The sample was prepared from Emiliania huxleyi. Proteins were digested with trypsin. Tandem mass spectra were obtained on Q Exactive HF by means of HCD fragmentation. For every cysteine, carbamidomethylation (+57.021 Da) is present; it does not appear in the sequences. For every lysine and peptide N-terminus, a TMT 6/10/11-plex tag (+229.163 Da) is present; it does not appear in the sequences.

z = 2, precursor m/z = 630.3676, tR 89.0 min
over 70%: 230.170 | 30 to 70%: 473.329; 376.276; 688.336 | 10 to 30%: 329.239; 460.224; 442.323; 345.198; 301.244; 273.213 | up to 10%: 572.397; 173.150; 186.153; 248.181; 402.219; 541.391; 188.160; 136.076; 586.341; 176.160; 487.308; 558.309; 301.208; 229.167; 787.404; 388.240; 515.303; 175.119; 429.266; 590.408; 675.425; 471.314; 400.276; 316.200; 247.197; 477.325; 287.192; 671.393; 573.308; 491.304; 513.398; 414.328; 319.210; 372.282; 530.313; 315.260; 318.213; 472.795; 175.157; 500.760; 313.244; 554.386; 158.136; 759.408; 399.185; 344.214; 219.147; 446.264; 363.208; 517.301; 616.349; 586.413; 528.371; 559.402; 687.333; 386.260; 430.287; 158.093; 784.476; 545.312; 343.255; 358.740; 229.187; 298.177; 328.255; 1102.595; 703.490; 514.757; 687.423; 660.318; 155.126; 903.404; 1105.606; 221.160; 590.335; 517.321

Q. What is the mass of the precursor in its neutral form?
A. 1258.721 Da, obtained as 2 × (m/z − 1.00728).

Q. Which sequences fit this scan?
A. DDLDVPK (0.99)

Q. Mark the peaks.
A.
230.170,whole tag
473.329,y2
376.276,y1
688.336,b4
460.224,b2
345.198,b1
572.397,y3
787.404,b5
573.308,b3
554.386,y3-H2O
759.408,a5
344.214,y4++
545.312,a3
687.423,y4

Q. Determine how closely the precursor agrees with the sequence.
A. theoretical_mz=630.3660; error=+2.5 ppm.